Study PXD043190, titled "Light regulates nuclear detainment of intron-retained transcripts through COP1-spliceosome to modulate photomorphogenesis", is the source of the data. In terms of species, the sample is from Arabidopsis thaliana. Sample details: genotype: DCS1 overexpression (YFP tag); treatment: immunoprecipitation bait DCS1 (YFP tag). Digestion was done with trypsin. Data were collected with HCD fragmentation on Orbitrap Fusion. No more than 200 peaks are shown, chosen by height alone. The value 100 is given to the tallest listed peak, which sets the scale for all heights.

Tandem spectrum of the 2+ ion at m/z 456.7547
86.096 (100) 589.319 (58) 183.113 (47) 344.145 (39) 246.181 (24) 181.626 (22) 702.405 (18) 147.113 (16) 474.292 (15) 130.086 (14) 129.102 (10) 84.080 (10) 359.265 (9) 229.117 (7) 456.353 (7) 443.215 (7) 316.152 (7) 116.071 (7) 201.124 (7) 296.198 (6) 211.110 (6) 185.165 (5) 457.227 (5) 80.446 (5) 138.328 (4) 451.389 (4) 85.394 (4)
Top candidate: (-17.03)-QVIDDIVK (confident)
PTMs: cyclisation to pyroglutamate on the N-terminus; Formula: C41H69N9O14; Calculated monoisotopic mass: 911.4964 Da; Precursor mass error: -1.7 ppm; Bonds covered: 6 of 7; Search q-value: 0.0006; Protein match: ATP synthase subunit delta, chloroplastic (ATPD, Q9SSS9); Residues: 104-111; Organism: Arabidopsis thaliana; Order taken from the database: Q1-V2
Peak labels: 147.113 y1 +K, 246.181 y2 +V, 359.265 y3 +I, 474.292 y4 +D, 589.319 y5 +D, 702.405 y6 +I, 211.110 b2 +(-17.03)-QV, 129.102 y1-H2O, 130.086 y1-NH3, 183.113 a2, 296.198 a3, 201.124 ID-CO internal, 229.117 ID internal, 344.145 IDD internal, 443.215 VIDD internal, 457.227 IDDI internal, 84.080 immonium K-NH3, 86.096 immonium L/I